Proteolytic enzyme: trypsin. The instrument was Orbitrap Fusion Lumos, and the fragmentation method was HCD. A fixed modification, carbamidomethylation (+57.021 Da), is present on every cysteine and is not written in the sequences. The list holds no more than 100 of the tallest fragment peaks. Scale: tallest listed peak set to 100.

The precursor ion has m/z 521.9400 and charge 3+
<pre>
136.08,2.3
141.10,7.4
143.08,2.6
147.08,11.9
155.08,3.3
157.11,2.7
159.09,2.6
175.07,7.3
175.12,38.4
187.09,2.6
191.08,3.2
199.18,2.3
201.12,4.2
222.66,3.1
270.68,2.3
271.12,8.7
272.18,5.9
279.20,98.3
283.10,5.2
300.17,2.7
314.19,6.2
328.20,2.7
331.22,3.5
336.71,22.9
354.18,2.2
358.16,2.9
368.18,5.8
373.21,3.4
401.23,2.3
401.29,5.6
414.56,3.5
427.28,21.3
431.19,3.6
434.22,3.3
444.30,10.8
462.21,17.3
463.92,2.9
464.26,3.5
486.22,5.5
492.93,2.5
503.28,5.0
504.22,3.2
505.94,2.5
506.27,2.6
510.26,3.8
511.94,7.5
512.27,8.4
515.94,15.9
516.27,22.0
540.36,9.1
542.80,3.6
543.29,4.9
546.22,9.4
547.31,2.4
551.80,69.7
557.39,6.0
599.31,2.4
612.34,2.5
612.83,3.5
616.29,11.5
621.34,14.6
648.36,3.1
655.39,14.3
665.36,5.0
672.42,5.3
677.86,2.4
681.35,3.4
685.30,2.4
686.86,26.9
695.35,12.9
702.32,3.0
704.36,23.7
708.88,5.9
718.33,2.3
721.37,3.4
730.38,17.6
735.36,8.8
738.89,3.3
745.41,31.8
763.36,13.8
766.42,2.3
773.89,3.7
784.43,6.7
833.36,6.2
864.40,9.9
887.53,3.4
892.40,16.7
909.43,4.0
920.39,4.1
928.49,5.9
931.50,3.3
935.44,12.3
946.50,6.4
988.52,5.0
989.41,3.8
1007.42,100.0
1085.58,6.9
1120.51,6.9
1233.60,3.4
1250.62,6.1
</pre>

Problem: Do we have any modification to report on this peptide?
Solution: No, none to report.

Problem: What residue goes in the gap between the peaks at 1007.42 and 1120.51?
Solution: It works out to 113.09, which fits leucine or isoleucine (L/I) (residue mass 113.08).

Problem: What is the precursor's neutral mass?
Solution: Computed: 1562.798 Da. Method: (m/z − 1.00728) × 3.

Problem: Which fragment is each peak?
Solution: {"y1": 175.12, "y2": 331.22, "y3": 444.30, "y3(2+)": 222.66, "y4": 557.39, "y4(2+)": 279.20, "y5": 672.42, "y5(2+)": 336.71, "y6(2+)": 401.23, "y8(2+)": 503.28, "y9(2+)": 551.80, "y11(3+)": 463.92, "y12(2+)": 738.89, "y12(3+)": 492.93, "b2": 175.07, "b4": 462.21, "b6": 616.29, "b7": 763.36, "b8": 892.40, "b9": 1007.42, "b9(2+)": 504.22, "b10": 1120.51, "b11": 1233.60, "b12(2+)": 695.35, "y1-H2O": 157.11, "y2-NH3": 314.19, "y3-NH3": 427.28, "y4-NH3": 540.36, "y4-NH3(2+)": 270.68, "y5-NH3": 655.39, "y5-NH3(2+)": 328.20, "y6-NH3": 784.43, "y7-NH3": 931.50, "y8-NH3": 988.52, "y9-NH3": 1085.58, "y9-H2O(2+)": 542.80, "y9-NH3(2+)": 543.29, "y10-NH3(2+)": 621.34, "y11-NH3(2+)": 686.86, "y12-NH3(2+)": 730.38, "b9-H2O": 989.41, "a2": 147.08, "a4": 434.22, "a7": 735.36, "a8": 864.40, "precursor-H2O(3+)": 515.94, "precursor-NH3(3+)": 516.27, "int. PG": 155.08, "int. PGFE": 431.19, "int. PGFED": 546.22, "y11(3+) isotope": 464.26}

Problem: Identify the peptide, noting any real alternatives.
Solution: SSMRPGFEDIIRR
Match probability: 99%